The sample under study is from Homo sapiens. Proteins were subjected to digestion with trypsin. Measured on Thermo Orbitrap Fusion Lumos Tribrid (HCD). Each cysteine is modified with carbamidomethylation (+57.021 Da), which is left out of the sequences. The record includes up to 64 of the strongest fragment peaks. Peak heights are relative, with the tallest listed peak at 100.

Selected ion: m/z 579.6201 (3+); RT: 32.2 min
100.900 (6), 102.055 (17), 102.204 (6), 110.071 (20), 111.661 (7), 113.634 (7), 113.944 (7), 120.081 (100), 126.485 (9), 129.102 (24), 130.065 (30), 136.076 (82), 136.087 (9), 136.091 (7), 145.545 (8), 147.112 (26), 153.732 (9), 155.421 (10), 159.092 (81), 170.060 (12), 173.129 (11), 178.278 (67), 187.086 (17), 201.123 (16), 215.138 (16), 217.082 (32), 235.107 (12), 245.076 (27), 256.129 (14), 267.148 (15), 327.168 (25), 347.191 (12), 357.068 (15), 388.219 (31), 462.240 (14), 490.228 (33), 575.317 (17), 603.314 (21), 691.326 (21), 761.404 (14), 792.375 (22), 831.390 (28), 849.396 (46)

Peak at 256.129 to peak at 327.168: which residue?
The step is 71.039; alanine (A) has residue mass 71.037 and matches it.

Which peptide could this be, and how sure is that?
1) PSAAYLWVGTGASEAEK [99%]

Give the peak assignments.
imm. E at 102.06; y1-H2O at 129.10; imm. Y at 136.08; y1 at 147.11; imm. W at 159.09; internal-SE at 217.08; internal-AY at 235.11; b3 at 256.13; b4 at 327.17; y3 at 347.19; b5 at 490.23; a6 at 575.32; b6 at 603.31; y7 at 691.33; y8 at 792.38; y9-H2O at 831.39; y9 at 849.40

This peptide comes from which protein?
Gelsolin (GSN, P06396), residues 599 to 615.

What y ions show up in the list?
y1, y3, y7, y8 and y9.

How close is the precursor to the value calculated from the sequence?
The m/z should be 579.6212 in theory, so the error is -1.9 ppm.